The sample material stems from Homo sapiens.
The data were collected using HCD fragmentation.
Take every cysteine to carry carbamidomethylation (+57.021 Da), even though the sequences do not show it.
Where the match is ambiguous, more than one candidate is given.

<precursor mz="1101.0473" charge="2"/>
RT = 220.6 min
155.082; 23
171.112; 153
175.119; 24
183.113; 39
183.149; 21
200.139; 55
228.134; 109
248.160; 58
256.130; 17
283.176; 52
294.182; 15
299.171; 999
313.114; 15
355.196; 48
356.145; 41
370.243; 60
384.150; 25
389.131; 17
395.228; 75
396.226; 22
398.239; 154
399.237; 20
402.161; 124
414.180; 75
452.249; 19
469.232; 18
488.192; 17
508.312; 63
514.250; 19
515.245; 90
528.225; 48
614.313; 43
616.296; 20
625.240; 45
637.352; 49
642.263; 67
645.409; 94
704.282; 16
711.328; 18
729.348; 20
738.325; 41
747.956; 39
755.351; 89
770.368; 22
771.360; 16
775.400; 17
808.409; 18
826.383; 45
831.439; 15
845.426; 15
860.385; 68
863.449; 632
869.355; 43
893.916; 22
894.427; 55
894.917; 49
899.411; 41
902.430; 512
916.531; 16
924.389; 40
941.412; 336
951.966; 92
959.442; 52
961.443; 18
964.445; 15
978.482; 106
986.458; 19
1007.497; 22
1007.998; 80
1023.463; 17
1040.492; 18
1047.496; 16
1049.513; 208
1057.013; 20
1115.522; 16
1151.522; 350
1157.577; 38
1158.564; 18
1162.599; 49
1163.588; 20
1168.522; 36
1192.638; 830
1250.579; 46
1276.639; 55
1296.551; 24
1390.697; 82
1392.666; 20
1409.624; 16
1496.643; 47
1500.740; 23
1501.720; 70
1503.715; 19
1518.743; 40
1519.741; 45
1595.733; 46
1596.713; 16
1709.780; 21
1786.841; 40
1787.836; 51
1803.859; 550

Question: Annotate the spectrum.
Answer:
155.08	internal PG
171.11	b2
200.14	internal VQ-CO
228.13	internal VQ
248.16	y2
299.17	b3
356.15	internal PEE
370.24	a4
395.23	y3
398.24	b4
414.18	internal PGMQ
469.23	internal PEEL
488.19	internal MQNN
508.31	y4
528.23	internal PGMQN
616.30	internal PEELF
637.35	y5
642.26	internal PGMQNN
863.45	y7
893.92	y16-NH3++
902.43	y16++
951.97	y17++
961.44	y8-NH3
978.48	y8
1049.51	y9
1057.01	y19-NH3++
1162.60	y10
1276.64	y11
1500.74	y13-H2O
1501.72	y13-NH3
1518.74	y13
1519.74	y13 isotope
1786.84	y16-NH3
1787.84	y16-NH3 isotope
1803.86	y16

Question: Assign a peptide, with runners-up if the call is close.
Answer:
- AVQVPGMQNNIADPEELFTK, confident, 99%

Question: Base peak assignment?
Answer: m/z 299.171 is labelled b3, which refers to the first 3 residues (AVQ), charge 1+.

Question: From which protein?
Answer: Serine/threonine-protein kinase 26 (STK26, Q9P289), residues 7 to 26.